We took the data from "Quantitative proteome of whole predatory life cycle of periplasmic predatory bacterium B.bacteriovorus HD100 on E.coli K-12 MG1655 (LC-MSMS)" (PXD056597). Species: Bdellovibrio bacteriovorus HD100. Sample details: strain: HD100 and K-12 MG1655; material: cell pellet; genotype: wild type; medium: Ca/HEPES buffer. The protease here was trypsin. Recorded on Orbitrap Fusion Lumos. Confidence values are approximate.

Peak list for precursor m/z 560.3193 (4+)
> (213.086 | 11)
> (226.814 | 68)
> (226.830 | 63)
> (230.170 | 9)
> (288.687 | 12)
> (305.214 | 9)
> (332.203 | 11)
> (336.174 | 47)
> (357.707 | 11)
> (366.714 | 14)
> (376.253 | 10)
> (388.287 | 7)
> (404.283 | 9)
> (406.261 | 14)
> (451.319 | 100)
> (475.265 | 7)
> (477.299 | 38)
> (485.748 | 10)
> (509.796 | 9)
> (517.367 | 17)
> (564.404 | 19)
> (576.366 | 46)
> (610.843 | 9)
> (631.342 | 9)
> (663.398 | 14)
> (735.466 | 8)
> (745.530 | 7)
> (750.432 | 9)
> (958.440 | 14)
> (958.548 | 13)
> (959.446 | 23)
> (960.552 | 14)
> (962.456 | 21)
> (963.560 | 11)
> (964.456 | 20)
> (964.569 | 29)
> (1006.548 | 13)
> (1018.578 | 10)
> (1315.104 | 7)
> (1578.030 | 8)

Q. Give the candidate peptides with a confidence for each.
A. [TMTpro]-TAVSSQAGLTPDAGNIK[TMTpro], 99%

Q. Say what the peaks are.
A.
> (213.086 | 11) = ?
> (226.814 | 68) = ?
> (226.830 | 63) = ?
> (230.170 | 9) = ?
> (288.687 | 12) = ?
> (305.214 | 9) = intact tag
> (332.203 | 11) = ?
> (336.174 | 47) = ?
> (357.707 | 11) = ?
> (366.714 | 14) = ?
> (376.253 | 10) = ?
> (388.287 | 7) = ?
> (404.283 | 9) = ?
> (406.261 | 14) = b1
> (451.319 | 100) = y1
> (475.265 | 7) = ?
> (477.299 | 38) = b2
> (485.748 | 10) = ?
> (509.796 | 9) = y7 2+
> (517.367 | 17) = ?
> (564.404 | 19) = y2
> (576.366 | 46) = b3
> (610.843 | 9) = ?
> (631.342 | 9) = ?
> (663.398 | 14) = b4
> (735.466 | 8) = y4
> (745.530 | 7) = ?
> (750.432 | 9) = b5
> (958.440 | 14) = ?
> (958.548 | 13) = ?
> (959.446 | 23) = ?
> (960.552 | 14) = ?
> (962.456 | 21) = ?
> (963.560 | 11) = ?
> (964.456 | 20) = ?
> (964.569 | 29) = ?
> (1006.548 | 13) = b8
> (1018.578 | 10) = y7
> (1315.104 | 7) = ?
> (1578.030 | 8) = ?

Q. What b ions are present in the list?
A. b1, b2, b3, b4, b5 and b8.

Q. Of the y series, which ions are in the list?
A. y1, y2, y4 and y7.